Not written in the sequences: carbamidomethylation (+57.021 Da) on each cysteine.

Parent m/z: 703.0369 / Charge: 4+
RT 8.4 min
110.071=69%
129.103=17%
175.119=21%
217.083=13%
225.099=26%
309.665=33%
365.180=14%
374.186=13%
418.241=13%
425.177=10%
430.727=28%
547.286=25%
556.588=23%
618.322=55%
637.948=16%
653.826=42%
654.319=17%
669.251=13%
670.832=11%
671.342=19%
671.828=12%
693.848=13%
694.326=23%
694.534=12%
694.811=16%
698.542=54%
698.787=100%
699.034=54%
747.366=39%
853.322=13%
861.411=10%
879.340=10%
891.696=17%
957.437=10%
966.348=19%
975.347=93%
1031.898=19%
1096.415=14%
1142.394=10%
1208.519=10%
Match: HSEAEDNDEDERYDEDLEAEKDR
Probability: 0.99
Alternative assignments: none found
Modifications: none
Formula: C111H165N33O53
Calculated mass: 2808.1230 Da
Cleavages seen: 12 of 22
Precursor neutral mass: 2808.118 Da
Order not shown by the fragments: H1-S2, E3-A4, E5-D6, N7-D8, E9-D10, E11-D14, E15-D16, K21-D22
Peak assignments:
110.071=69% immonium H
129.103=17% ?
175.119=21% y1
217.083=13% internal SE
225.099=26% b2
309.665=33% y5^2
365.180=14% y6-18^2
374.186=13% y6^2
418.241=13% y3
425.177=10% b4
430.727=28% y7^2
547.286=25% y4
556.588=23% y13^3
618.322=55% y5
637.948=16% y15^3
653.826=42% ?
654.319=17% ?
669.251=13% b6
670.832=11% ?
671.342=19% ?
671.828=12% ?
693.848=13% ?
694.326=23% ?
694.534=12% ?
694.811=16% ?
698.542=54% precursor-18^4
698.787=100% precursor-17^4
699.034=54% precursor-17^4 13C
747.366=39% y6
853.322=13% b14^2
861.411=10% ?
879.340=10% ?
891.696=17% ?
957.437=10% ?
966.348=19% b16-18^2
975.347=93% b16^2
1031.898=19% b17^2
1096.415=14% b18^2
1142.394=10% b10
1208.519=10% ?

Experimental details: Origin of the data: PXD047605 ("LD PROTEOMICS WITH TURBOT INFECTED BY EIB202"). The biological material was derived from Scophthalmus maximus. Sample conditions: material: liver lipid droplets; time: 48 hours post-injection; treatment: PBS injection (control). Proteins were proteolysed with trypsin. For these measurements the instrument was Q Exactive HF and fragmentation was done by HCD.